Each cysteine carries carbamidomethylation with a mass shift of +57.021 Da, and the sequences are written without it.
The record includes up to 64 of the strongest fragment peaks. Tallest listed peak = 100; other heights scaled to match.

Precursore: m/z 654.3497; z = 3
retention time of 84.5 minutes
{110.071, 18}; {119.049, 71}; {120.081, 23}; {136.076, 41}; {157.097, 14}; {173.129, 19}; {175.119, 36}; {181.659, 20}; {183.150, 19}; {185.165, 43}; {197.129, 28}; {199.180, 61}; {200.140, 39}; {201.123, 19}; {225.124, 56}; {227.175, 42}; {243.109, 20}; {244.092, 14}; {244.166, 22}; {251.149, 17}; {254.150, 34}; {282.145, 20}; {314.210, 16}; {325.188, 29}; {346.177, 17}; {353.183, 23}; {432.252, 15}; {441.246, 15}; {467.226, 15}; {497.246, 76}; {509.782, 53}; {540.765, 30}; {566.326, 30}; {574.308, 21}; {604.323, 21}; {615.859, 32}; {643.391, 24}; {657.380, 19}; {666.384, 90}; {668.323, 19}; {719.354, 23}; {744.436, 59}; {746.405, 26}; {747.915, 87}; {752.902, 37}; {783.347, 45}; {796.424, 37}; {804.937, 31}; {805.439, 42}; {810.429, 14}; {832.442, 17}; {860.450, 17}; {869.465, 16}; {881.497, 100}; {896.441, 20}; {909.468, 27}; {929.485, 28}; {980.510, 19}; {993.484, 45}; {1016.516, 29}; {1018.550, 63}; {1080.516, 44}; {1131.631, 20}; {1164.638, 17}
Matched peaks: 175.119 -> y1 +R; 643.391 -> y5; 744.436 -> y6 +T; 881.497 -> y7 +H; 1018.550 -> y8 +H; 509.782 -> y8++; 1131.631 -> y9 +L; 566.326 -> y9++; 615.859 -> y10++ +V; 666.384 -> y11++ +T; 747.915 -> y12++ +Y; 804.937 -> y13++ +N; 225.124 -> b2 +(-17.03)-QL; 282.145 -> b3 +G; 353.183 -> b4 +A; 467.226 -> b5 +N; 432.252 -> y7-H2O++; 657.380 -> y11-H2O++; 796.424 -> y13-NH3++; 860.450 -> y15-NH3++; 197.129 -> a2; 254.150 -> a3; 325.188 -> a4; 173.129 -> internal TV-CO; 201.123 -> internal TV; 243.109 -> internal GAN; 251.149 -> internal LH; 110.071 -> H immonium; 136.076 -> Y immonium; 805.439 -> y13++ isotope
Rank 1: (-17.03)-QLGANYTVLHHTQLLNR - near certain, 99%
Formula: C87H137N27O25; Calculated monoisotopic mass: 1960.0279 Da; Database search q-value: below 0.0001; Source protein: Probable iron-sulfur-binding reductase (Rv0338c, O33268); Position in protein: 574-590; Organism: Mycobacterium tuberculosis; Neutral mass: 1960.027 Da; Stretches of unproven order: Q1-L2, Q13-N16
Probably mixed in: LLSPLDQM(+15.99)FAR [z=2] - 227.175 -> b2; 314.210 -> b3; 668.323 -> y5; 783.347 -> y6; 993.484 -> y8; 1080.516 -> y9

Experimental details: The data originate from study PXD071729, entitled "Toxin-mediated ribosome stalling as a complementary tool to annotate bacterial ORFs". The sample comes from Mycobacterium tuberculosis H37Rv. Peptides were generated by digestion with trypsin. Spectra from Orbitrap Eclipse.